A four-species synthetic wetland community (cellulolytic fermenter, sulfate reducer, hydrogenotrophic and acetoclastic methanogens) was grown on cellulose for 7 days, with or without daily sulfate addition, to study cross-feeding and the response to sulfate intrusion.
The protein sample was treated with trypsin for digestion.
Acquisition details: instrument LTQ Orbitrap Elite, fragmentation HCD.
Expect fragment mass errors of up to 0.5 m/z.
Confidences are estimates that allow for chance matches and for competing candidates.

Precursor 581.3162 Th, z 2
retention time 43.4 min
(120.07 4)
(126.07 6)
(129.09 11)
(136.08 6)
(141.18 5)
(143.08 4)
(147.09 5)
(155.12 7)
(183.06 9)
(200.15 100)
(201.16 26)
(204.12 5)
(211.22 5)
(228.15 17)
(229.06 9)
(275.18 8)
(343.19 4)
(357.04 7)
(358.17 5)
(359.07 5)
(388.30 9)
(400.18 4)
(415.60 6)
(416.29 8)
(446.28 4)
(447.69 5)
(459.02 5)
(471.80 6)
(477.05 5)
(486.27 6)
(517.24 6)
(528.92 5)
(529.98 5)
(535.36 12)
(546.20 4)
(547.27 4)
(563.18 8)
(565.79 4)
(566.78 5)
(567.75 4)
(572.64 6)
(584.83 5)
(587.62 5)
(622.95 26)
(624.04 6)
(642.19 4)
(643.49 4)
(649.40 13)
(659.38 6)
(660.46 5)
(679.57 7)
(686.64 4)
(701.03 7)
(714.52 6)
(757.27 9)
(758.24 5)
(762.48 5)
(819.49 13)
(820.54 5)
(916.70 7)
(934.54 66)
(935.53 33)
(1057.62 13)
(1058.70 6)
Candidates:
  NIDGLNFLAGK: confident
Modified residues: none; Molecular formula: C52H84N14O16; Calculated mass: 1160.6190 Da; Cleavages seen: 9 of 10; Protein match: Glucose-6-phosphate isomerase (pgi, B8I1X3); Organism: Ruminiclostridium cellulolyticum; Measured neutral mass: 1160.618 Da; Peptide ends: one end was not made by the enzyme
Peak annotations: imm. F at 120.07; y1-H2O at 129.09; y1 at 147.09; a2 at 200.15; y2 at 204.12; b2-NH3 at 211.22; b2 at 228.15; y3 at 275.18; b3 at 343.19; y4 at 388.30; b4 at 400.18; y5 at 535.36; y6 at 649.40; b7-NH3 at 757.27; b7-NH3 isotope at 758.24; y7 at 762.48; y8 at 819.49; y8 isotope at 820.54; y9 at 934.54; y9 isotope at 935.53